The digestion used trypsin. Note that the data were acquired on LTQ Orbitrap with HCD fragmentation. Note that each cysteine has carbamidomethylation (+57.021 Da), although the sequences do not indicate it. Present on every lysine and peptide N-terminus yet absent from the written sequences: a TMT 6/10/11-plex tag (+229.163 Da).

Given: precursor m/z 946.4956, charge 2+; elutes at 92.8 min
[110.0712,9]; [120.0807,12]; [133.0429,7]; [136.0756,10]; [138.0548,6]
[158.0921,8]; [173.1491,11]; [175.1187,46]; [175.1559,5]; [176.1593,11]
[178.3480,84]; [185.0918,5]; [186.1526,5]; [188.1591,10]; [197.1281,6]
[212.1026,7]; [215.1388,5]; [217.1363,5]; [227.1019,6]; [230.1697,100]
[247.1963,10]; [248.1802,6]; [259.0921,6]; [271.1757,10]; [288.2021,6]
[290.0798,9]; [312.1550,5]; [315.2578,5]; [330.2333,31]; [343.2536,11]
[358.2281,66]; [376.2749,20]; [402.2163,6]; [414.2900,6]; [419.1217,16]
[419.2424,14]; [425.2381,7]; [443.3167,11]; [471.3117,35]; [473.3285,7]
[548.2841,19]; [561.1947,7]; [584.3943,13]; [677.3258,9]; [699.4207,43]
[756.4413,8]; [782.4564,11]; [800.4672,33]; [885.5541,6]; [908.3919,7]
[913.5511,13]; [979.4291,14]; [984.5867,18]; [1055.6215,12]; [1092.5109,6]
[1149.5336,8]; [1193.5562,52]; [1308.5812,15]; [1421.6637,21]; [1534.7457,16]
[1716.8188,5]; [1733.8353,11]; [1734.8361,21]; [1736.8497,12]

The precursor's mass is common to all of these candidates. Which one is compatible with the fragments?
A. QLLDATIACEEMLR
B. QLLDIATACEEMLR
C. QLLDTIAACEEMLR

Answer: C

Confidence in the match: 99%
Interpreted peaks: [(133.0429, "imm C(cam)"), (158.0921, "y1-NH3+"), (175.1187, "y1+"), (197.1281, "int(TI-H2O)"), (215.1388, "int(TI)"), (230.1697, "whole tag"), (259.0921, "int(EE)"), (271.1757, "y2-NH3+"), (288.2021, "y2+"), (290.0798, "int(CE)"), (330.2333, "a1+"), (358.2281, "b1+"), (402.2163, "y3-NH3+"), (419.1217, "int(CEE)"), (419.2424, "y3+"), (443.3167, "a2+"), (471.3117, "b2+"), (548.2841, "y4+"), (584.3943, "b3+"), (677.3258, "y5+"), (699.4207, "b4+"), (782.4564, "b5-H2O+"), (800.4672, "b5+"), (885.5541, "a6+"), (908.3919, "y7+"), (913.5511, "b6+"), (979.4291, "y8+"), (984.5867, "b7+"), (1055.6215, "b8+"), (1092.5109, "y9+"), (1193.5562, "y10+"), (1308.5812, "y11+"), (1421.6637, "y12+"), (1534.7457, "y13+")]